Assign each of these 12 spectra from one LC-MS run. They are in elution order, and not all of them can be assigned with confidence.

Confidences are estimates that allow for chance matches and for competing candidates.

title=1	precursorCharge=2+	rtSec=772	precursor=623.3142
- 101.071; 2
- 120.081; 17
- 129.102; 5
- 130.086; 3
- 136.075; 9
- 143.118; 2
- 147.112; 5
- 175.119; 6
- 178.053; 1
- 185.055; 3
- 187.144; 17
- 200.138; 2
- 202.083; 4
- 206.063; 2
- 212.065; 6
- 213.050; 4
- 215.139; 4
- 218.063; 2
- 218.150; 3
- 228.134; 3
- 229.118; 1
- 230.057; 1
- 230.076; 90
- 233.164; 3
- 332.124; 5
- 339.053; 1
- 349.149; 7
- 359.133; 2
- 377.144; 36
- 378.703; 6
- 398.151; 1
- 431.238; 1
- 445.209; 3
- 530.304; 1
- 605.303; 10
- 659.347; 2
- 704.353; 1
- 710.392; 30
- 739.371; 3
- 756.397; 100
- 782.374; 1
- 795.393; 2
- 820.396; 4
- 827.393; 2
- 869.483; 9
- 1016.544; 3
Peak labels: 175.119: y1, 431.238: y3, 530.304: y4, 659.347: y5, 756.397: y6, 378.703: y6²⁺, 869.483: y7, 1016.544: y8, 230.076: b2, 377.144: b3, 739.371: y6-NH3, 212.065: b2-H2O, 213.050: b2-NH3, 359.133: b3-H2O, 202.083: a2, 349.149: a3, 200.138: int. VQ-CO, 228.134: int. VQ, 229.118: int. T[Formyl]V, 101.071: Imm-Q, 120.081: Imm-F
Peptide: DNFIPT[Formyl]VQQR
Confidence in the match: 90%
Formula: C54H84N16O18; Protein's organism: Dictyostelium discoideum; Observed mass: 1244.614 Da

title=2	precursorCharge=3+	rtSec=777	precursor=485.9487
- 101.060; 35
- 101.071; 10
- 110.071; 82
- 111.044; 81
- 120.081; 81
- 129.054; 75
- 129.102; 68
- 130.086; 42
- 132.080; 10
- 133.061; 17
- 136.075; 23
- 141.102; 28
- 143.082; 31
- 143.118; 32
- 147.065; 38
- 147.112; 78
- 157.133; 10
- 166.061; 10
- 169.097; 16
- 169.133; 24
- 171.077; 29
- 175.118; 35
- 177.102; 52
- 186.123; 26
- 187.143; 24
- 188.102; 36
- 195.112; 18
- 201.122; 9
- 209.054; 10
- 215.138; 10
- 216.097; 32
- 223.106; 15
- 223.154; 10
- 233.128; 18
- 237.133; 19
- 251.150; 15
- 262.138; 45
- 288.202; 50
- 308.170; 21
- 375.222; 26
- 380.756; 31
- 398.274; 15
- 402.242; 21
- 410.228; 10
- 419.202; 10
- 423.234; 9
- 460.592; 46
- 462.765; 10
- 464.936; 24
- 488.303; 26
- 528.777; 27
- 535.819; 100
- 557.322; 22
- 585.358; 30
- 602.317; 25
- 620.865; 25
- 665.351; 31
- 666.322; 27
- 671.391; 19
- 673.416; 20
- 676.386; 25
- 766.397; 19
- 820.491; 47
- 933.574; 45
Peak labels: 147.112: y1, 262.138: y2, 375.222: y3, 488.303: y4, 673.416: y5, 820.491: y6, 933.574: y7, 535.819: y8²⁺, 585.358: y9²⁺, 620.865: y10²⁺, 671.391: y11²⁺, 216.097: b2, 129.102: y1-H2O, 130.086: y1-NH3, 402.242: y6-NH3²⁺, 766.397: b7-NH3, 188.102: a2, 308.170: int. AVH, 110.071: Imm-H, 120.081: Imm-F
Peptide: NTAVHLFK[Carbamidomethyl]LLDK
Confidence in the match: 90%
Formula: C67H110N18O18; Protein's organism: Dictyostelium discoideum; Observed mass: 1454.824 Da

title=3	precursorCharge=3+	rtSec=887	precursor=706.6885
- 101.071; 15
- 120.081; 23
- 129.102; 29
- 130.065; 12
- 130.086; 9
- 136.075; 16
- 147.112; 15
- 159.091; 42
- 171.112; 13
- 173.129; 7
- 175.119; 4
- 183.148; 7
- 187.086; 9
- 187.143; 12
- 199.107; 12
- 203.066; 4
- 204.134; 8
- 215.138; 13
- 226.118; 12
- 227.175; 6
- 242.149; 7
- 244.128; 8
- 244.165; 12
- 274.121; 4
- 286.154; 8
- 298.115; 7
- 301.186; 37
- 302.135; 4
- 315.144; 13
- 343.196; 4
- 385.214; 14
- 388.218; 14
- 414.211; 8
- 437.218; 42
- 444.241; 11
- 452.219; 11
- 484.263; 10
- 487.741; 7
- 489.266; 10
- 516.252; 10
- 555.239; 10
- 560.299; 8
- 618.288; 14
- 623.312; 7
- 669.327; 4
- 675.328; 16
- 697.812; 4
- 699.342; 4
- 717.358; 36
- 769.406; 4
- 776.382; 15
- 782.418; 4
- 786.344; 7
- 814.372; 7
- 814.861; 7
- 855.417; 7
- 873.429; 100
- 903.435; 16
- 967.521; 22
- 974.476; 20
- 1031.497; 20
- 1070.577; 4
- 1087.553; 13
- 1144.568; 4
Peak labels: no assignments
Peptide: no reliable match
Observed mass: 2117.044 Da

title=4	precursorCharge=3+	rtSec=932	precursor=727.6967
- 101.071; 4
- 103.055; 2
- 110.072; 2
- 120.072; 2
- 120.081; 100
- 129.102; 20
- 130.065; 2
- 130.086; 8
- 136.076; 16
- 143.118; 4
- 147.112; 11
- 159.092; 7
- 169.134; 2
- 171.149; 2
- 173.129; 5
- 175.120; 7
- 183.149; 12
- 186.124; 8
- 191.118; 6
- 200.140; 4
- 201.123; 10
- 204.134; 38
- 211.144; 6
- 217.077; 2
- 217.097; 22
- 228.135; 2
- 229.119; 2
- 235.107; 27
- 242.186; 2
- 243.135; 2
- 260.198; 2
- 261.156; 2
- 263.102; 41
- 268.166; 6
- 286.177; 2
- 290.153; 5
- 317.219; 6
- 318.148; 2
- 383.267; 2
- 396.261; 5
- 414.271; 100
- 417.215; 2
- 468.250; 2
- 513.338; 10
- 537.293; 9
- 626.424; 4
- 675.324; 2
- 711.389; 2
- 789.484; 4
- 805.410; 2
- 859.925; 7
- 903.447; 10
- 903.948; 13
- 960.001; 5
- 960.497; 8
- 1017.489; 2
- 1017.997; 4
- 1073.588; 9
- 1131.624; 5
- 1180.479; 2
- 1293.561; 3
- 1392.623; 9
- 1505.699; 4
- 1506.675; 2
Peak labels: 147.112: y1, 204.134: y2, 317.219: y3, 414.271: y4, 513.338: y5, 626.424: y6, 789.484: y7, 859.925: y14²⁺, 903.447: y15²⁺, 960.001: y16²⁺, 263.102: b2, 1017.997: b17²⁺, 129.102: y1-H2O, 130.086: y1-NH3, 186.124: y2-H2O, 396.261: y4-H2O, 235.107: a2, 173.129: int. LS-CO, 183.149: int. PI-CO, 201.123: int. LS, 211.144: int. PI, 229.119: int. DL, 268.166: int. PIG, 101.071: Imm-Q, 120.081: Imm-F, 136.076: Imm-Y, 903.948: y15²⁺ isotope, 960.497: y16²⁺ isotope
Peptide: FDLSDQEQDKE[Carbamidomethyl]YLVPIGK
Confidence in the match: 20%
Competing matches: FDLSD[Carbamidomethyl]QEQDKEYLVPIGK (15%); FDLSDQEQD[Carbamidomethyl]KEYLVPIGK (15%); FDLSDQE[Carbamidomethyl]QDKEYLVPIGK (15%); something else (35%)
Observed mass: 2180.068 Da

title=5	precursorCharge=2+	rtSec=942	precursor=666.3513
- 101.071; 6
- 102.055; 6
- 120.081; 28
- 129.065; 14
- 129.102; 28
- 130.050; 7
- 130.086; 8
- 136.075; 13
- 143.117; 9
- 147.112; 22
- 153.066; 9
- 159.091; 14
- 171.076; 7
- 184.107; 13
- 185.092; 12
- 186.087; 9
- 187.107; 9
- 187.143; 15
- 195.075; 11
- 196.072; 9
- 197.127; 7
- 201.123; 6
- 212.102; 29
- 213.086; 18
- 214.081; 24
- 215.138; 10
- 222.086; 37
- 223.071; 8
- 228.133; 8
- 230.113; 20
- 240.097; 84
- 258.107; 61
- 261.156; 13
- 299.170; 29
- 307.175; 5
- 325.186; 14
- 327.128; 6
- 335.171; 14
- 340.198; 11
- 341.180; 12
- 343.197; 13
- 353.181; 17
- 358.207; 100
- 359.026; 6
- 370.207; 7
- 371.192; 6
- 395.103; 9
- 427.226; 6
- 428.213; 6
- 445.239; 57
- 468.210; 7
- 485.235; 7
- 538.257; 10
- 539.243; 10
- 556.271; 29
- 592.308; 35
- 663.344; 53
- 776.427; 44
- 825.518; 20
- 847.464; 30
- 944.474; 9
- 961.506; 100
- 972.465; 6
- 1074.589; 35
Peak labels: 147.112: y1, 261.156: y2, 358.207: y3, 445.239: y4, 592.308: y5, 663.344: y6, 776.427: y7, 847.464: y8, 961.506: y9, 1074.589: y10, 258.107: b2, 371.192: b3, 485.235: b4, 556.271: b5, 129.102: y1-H2O, 130.086: y1-NH3, 340.198: y3-H2O, 341.180: y3-NH3, 427.226: y4-H2O, 428.213: y4-NH3, 944.474: y9-NH3, 240.097: b2-H2O, 353.181: b3-H2O, 468.210: b4-NH3, 538.257: b5-H2O, 539.243: b5-NH3, 129.065: a1, 230.113: a2, 343.197: a3, 184.107: int. PN-CO, 185.092: int. SP, 186.087: int. NA, 187.143: int. TI-CO, 197.127: int. TI-H2O, 212.102: int. PN, 215.138: int. TI, 228.133: int. IN, 299.170: int. INA, 370.207: int. NALA, 120.081: Imm-F
Peptide: [Acetyl]-NTINALAFSPNK
Confidence in the match: 65%
Competing matches: something else (35%)
Observed mass: 1330.688 Da

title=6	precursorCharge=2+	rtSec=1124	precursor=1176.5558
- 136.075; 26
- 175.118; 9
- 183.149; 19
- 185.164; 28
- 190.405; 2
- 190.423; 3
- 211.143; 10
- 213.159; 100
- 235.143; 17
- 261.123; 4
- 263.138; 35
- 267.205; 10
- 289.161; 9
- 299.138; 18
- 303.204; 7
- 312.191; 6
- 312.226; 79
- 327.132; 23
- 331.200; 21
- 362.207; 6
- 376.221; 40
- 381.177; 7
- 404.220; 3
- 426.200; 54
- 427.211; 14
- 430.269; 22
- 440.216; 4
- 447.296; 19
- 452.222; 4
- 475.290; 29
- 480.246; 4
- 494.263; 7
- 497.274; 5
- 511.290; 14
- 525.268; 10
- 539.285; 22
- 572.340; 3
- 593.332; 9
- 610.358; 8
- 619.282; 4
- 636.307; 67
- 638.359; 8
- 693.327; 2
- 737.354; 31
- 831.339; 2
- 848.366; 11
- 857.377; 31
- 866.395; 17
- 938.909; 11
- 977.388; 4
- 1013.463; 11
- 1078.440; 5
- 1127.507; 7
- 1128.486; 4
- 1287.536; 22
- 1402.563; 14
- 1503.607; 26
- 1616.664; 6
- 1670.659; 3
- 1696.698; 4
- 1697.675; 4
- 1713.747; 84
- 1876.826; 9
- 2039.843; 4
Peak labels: 175.118: y1, 289.161: y2, 452.222: y3, 636.307: y5, 737.354: y6, 866.395: y7, 1013.463: y8, 1127.507: y9, 1287.536: y10, 1402.563: y11, 1503.607: y12, 1713.747: y14, 857.377: y14²⁺, 938.909: y15²⁺, 213.159: b2, 312.226: b3, 475.290: b4, 619.282: y5-NH3, 848.366: y14-H2O²⁺, 185.164: a2, 447.296: a4, 183.149: int. PI-CO, 211.143: int. PI, 235.143: int. VY-CO, 261.123: int. YP, 263.138: int. VY, 299.138: int. YY-CO, 312.191: int. PIT, 327.132: int. YY, 376.221: int. LVY, 426.200: int. VYY, 539.285: int. LVYY, 136.075: Imm-Y
Peptide: VLVYYPITDC[Carbamidomethyl]NFETPSYNR isolated at M+1
Confidence in the match: 99%
Formula: C107H155N25O33S; Observed mass: 2351.097 Da (M+1 peak)

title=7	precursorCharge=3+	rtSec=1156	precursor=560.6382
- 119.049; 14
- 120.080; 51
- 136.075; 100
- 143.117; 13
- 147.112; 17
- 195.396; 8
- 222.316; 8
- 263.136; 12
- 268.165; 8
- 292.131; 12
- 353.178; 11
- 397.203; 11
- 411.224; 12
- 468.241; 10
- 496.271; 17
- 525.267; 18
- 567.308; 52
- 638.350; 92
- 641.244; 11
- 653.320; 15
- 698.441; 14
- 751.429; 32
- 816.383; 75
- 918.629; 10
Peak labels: 147.112: y1, 411.224: y3, 525.267: y4, 263.136: y4²⁺, 653.320: y5, 816.383: y6, 268.165: b2, 397.203: b3, 496.271: b4, 567.308: b5, 638.350: b6, 751.429: b7, 143.117: a1, 468.241: int. PEVAA, 136.075: Imm-Y
Peptide: [Carbamidomethyl]-LPEVAALIYQNTYK
Confidence in the match: 75%
Competing matches: something else (25%)
Observed mass: 1678.893 Da

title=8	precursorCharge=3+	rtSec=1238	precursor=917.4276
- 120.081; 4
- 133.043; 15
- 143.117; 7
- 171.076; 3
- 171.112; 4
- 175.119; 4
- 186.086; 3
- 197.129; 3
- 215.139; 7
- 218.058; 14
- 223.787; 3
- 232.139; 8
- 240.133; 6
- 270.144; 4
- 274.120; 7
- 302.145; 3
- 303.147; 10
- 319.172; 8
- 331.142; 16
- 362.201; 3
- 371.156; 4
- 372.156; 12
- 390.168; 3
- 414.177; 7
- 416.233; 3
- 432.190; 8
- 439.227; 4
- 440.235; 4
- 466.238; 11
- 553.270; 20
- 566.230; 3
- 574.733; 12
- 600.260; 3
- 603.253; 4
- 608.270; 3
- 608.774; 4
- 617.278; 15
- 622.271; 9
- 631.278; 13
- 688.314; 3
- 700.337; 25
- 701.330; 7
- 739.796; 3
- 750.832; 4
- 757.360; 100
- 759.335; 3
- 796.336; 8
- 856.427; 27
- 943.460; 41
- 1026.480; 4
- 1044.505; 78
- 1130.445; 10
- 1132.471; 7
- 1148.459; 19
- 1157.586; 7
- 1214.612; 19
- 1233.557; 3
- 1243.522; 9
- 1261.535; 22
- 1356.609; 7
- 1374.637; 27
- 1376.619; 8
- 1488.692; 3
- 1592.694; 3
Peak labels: 175.119: y1, 232.139: y2, 319.172: y3, 466.238: y4, 553.270: y5, 700.337: y6, 757.360: y7, 856.427: y8, 943.460: y9, 1044.505: y10, 1157.586: y11, 1214.612: y12, 390.168: b3, 1148.459: b9, 574.733: b9²⁺, 1261.535: b10, 631.278: b10²⁺, 1374.637: b11, 796.336: b13²⁺, 302.145: y3-NH3, 372.156: b3-H2O, 1130.445: b9-H2O, 1243.522: b10-H2O, 622.271: b10-H2O²⁺, 1356.609: b11-H2O, 215.139: a2, 1233.557: a10, 143.117: int. GI-CO, 171.112: int. GI, 218.058: int. C[Carbamidomethyl]G, 274.120: int. LC[Carbamidomethyl], 331.142: int. LC[Carbamidomethyl]G, 432.190: int. C[Carbamidomethyl]GIT, 120.081: Imm-F, 133.043: Imm-C(cam)
Peptide: ELM[Oxidation]QYTHDNILC[Carbamidomethyl]GITSVGFSFSGR isolated at M+2
Confidence in the match: 99%
Formula: C119H182N32O39S2; Protein's organism: Dictyostelium discoideum; Observed mass: 2749.261 Da (M+2 peak)

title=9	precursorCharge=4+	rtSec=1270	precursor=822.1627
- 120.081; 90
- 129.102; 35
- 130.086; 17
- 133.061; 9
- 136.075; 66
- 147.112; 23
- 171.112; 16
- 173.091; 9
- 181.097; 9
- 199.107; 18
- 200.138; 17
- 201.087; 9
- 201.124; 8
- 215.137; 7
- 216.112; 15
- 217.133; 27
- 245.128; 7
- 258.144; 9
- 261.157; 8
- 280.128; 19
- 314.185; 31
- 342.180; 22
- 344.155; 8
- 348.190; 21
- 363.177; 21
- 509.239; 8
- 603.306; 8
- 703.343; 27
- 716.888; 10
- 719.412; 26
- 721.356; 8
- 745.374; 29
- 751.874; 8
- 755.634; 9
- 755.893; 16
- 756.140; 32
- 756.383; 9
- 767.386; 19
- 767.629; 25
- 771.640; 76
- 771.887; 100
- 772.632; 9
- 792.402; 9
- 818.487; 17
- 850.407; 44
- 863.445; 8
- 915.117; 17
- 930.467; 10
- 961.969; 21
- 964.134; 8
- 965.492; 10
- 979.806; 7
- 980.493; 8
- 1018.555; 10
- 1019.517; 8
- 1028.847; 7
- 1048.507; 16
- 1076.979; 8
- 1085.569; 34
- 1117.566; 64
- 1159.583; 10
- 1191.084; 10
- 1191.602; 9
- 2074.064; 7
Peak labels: 147.112: y1, 719.412: y6, 818.487: y7, 716.888: y12²⁺, 603.306: y15³⁺, 961.969: y16²⁺, 1117.566: y19²⁺, 745.374: y19³⁺, 1191.084: y20²⁺, 201.087: b2, 129.102: y1-H2O, 130.086: y1-NH3, 1085.569: y19-CH4SO²⁺, 280.128: b3-H2O, 173.091: a2, 342.180: int. PPF, 703.343: int. PPFPTY, 120.081: Imm-F, 136.075: Imm-Y
Peptide: EAPPFPTYFPTLDDM[Oxidation]IKDEELVFRPATK isolated at M+2
Confidence in the match: 90%
Formula: C152H227N33O46S; Protein's organism: Dictyostelium discoideum; Observed mass: 3284.622 Da (M+2 peak)

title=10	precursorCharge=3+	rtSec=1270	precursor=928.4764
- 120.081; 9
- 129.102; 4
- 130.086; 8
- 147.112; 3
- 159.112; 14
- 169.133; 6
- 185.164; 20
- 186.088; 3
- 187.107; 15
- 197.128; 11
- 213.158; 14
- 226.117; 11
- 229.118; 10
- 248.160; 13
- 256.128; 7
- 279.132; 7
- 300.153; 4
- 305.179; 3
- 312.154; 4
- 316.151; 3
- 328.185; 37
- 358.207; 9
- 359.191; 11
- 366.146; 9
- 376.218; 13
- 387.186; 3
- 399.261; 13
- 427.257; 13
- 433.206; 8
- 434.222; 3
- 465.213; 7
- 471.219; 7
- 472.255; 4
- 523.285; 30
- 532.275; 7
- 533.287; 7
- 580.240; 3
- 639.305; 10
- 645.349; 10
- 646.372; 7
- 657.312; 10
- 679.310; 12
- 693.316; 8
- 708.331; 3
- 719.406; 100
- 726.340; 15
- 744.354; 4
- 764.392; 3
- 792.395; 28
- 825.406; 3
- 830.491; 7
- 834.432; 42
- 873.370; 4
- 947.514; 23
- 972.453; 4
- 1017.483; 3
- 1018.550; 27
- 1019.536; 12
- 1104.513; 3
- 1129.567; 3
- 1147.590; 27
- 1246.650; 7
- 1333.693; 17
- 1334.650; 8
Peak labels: 147.112: y1, 248.160: y2, 376.218: y3, 523.285: y4, 719.406: y6, 834.432: y7, 947.514: y8, 1018.550: y9, 1147.590: y10, 1246.650: y11, 1333.693: y12, 213.158: b2, 328.185: b3, 427.257: b4, 645.349: b6, 792.395: b7, 129.102: y1-H2O, 130.086: y1-NH3, 358.207: y3-H2O, 359.191: y3-NH3, 1129.567: y10-H2O, 185.164: a2, 399.261: a4, 764.392: a7, 159.112: int. SV-CO, 169.133: int. PV-CO, 187.107: int. SV, 197.128: int. PV, 226.117: int. PQ, 229.118: int. ID, 300.153: int. VEA, 312.154: int. DPV, 316.151: int. SVE, 366.146: int. FAM[Oxidation], 387.186: int. SVEA, 433.206: int. DVFA, 465.213: int. VFAM[Oxidation], 471.219: int. PQSGT, 472.255: int. PVFQ, 120.081: Imm-F
Peptide: VIDVFAM[Oxidation]PQSGTSVSVEAIDPVFQTK isolated at M+2
Confidence in the match: 99%
Formula: C124H197N29O41S; Protein's organism: Dictyostelium discoideum; Observed mass: 2782.407 Da (M+2 peak)

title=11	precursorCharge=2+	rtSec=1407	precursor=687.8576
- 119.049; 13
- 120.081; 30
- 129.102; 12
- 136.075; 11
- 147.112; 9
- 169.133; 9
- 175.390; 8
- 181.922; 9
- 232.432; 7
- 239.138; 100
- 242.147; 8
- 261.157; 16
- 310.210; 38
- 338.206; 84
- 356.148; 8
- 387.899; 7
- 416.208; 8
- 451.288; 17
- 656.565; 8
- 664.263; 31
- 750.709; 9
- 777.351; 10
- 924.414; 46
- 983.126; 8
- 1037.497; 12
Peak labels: 147.112: y1, 261.157: y2, 664.263: y5, 777.351: y6, 924.414: y7, 1037.497: y8, 239.138: b2, 338.206: b3, 451.288: b4, 129.102: y1-H2O, 310.210: a3, 120.081: Imm-F
Peptide: [Formyl]-LPVIFIC[Carbamidomethyl]ENNK
Confidence in the match: 90%
Formula: C62H99N15O18S; Protein's organism: Dictyostelium discoideum; Observed mass: 1373.701 Da

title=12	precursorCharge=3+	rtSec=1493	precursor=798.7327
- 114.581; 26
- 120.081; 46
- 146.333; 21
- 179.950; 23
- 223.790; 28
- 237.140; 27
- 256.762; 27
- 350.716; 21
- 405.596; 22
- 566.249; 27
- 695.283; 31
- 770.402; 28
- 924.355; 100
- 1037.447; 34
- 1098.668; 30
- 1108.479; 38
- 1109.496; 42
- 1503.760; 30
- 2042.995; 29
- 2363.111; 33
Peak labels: 566.249: y4, 924.355: y7, 1037.447: y8, 1108.479: y9, 120.081: Imm-F
Peptide: GGVTSSSLEVLAALALNDEEFDR isolated at M+1
Confidence in the match: 60%
Competing matches: something else (40%)
Observed mass: 2393.176 Da (M+1 peak)

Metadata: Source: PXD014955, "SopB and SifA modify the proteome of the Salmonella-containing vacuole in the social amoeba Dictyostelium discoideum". The study covers Dictyostelium discoideum and Salmonella enterica subsp. enterica serovar Typhimurium str. 14028S. Recorded for this sample: fraction: gel slice 7. The proteins had been digested by trypsin. Spectra from Q Exactive, fragmentation method HCD.